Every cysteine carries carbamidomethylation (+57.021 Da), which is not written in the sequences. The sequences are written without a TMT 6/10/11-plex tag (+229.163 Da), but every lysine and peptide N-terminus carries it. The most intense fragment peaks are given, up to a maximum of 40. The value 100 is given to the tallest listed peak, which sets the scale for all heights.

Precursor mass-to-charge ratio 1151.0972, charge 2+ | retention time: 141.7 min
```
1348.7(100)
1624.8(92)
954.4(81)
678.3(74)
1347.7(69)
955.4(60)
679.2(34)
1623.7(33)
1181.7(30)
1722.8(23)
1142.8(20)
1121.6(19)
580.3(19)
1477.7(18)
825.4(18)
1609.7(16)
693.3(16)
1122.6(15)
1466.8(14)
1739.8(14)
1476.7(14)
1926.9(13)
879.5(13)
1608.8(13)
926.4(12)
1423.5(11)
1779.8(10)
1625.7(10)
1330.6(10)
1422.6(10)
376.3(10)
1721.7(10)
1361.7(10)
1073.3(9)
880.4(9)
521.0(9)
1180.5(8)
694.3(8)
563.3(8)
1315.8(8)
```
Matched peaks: 376.3 [y(1) +K]; 580.3 [y(3) +GF]; 693.3 [y(4) +L]; 879.5 [y(6) +GE]; 1121.6 [y(8) +NQ]; 1347.7 [y(10) +PE]; 1476.7 [y(11) +E]; 1623.7 [y(12) +F]; 563.3 [b(3) +GLY]; 678.3 [b(4) +D]; 825.4 [b(5) +F]; 954.4 [b(6) +E]; 1180.5 [b(8) +PE]; 1422.6 [b(10) +NQ]; 1608.8 [b(12) +GE]; 1721.7 [b(13) +L]; 1330.6 [y(10)-NH3]; 926.4 [a(6)]; 679.2 [b(4) isotope]; 694.3 [y(4) isotope]; 880.4 [y(6) isotope]; 955.4 [b(6) isotope]; 1122.6 [y(8) isotope]
Candidates, best first:
#1 GLYDFEPENQGELGFK (confidence 99%)
PTMs: only the fixed ones
Share of listed intensity explained: 58%
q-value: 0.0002
From protein: Endophilin-A3 (SH3GL3, Q99963)
Protein's organism: Homo sapiens
Neutral mass: 2300.180 Da
Order not fixed by the main ion series: G1-Y3, P7-E8, N9-Q10, G11-E12, G14-F15

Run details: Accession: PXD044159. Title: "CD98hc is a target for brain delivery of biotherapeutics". The sample is from Homo sapiens. The study engineers an Fc-based transport vehicle binding CD98hc (SLC3A2) to carry antibodies across the blood-brain barrier, and characterises its kinetics and biodistribution in knock-in mice and cynomolgus monkeys. These runs are TMT-multiplexed proteomics of isolated brain vessels (capillaries), likely used to profile membrane transporter targets such as CD98hc at the blood-brain barrier. The runs are two TMT sets, each split into 8 high-pH fractions. The peptides result from digestion with trypsin. MS instrument: Orbitrap Fusion | fragmentation: CID. The fragment scans are low resolution (about ±0.5 m/z).